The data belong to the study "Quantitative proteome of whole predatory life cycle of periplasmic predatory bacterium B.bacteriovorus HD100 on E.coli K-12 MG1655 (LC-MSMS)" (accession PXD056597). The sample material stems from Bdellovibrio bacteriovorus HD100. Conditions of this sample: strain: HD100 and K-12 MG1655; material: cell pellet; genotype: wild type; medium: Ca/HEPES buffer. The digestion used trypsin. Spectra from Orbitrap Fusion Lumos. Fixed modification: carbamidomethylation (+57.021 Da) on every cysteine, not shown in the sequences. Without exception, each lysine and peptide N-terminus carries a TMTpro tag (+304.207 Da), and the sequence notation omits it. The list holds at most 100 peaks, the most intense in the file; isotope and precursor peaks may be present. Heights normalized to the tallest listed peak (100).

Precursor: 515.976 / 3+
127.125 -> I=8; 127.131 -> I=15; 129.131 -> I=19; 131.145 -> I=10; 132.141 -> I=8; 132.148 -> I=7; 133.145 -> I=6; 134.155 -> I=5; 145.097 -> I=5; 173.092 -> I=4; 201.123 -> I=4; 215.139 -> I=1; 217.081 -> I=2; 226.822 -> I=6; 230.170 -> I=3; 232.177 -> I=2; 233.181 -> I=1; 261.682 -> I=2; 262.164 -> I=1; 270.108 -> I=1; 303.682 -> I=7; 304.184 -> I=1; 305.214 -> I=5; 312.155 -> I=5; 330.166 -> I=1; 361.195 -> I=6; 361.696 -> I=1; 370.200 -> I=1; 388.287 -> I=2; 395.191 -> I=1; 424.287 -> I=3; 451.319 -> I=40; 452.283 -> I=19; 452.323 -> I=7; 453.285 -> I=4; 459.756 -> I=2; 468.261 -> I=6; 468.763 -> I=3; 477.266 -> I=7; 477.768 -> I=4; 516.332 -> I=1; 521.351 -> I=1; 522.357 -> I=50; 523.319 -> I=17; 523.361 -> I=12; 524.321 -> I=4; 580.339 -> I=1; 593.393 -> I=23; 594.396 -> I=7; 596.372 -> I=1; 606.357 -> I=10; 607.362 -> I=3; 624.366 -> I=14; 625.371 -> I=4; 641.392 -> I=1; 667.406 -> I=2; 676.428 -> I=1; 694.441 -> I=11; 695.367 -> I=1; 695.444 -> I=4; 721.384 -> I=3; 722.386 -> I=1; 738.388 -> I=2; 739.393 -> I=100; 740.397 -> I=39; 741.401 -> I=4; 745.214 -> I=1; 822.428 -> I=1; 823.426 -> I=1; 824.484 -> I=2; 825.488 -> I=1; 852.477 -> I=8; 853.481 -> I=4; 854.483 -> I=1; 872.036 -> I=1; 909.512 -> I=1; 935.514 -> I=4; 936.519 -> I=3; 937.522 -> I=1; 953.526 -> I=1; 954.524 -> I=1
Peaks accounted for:
b4+	739.393
y2+	522.357
y1+	451.319
b4+ iso1	740.397
y3+	593.393
reporter ion	129.131
b1+	452.283
b2+	523.319
reporter ion	127.131
b3+	624.366
y2+ iso1	523.361
y4+	694.441
b3-H2O+	606.357
reporter ion	131.145
reporter ion	127.125
b5+	852.477
reporter ion	132.141
reporter ion	132.148
y3+ iso1	594.396
y1+ iso1	452.323
reporter ion	133.145
internal AT-CO	145.097
whole tag	305.214
internal TDI-H2O	312.155
reporter ion	134.155
b3+ iso1	625.371
internal AT	173.092
b5+ iso1	853.481
b6-H2O+	935.514
b2+ iso1	524.321
b1+ iso1	453.285
b4+ iso2	741.401
y4+ iso1	695.444
a1+	424.287
b6-H2O+ iso1	936.519
b4-H2O+	721.384
b3-H2O+ iso1	607.362
internal TD	217.081
a5+	824.484
y2++	261.682
b6+	953.526
internal TDI	330.166
a3+	596.372
internal IT	215.139
b4-H2O+ iso1	722.386
a5+ iso1	825.488
b6+ iso1	954.524
y4-H2O+	676.428
b6-H2O+ iso2	937.522
b5+ iso2	854.483
Best hit: FATDITAAK (99%)
Modified residues: only the fixed ones
Calculated mass: 1544.9059 Da
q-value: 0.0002
From protein: Methyl-accepting chemotaxis protein (mcpA, Q6MJE7)
Residues: 274-282
Species: Bdellovibrio bacteriovorus
Observed mass: 1544.906 Da
Order not fixed by the main ion series: none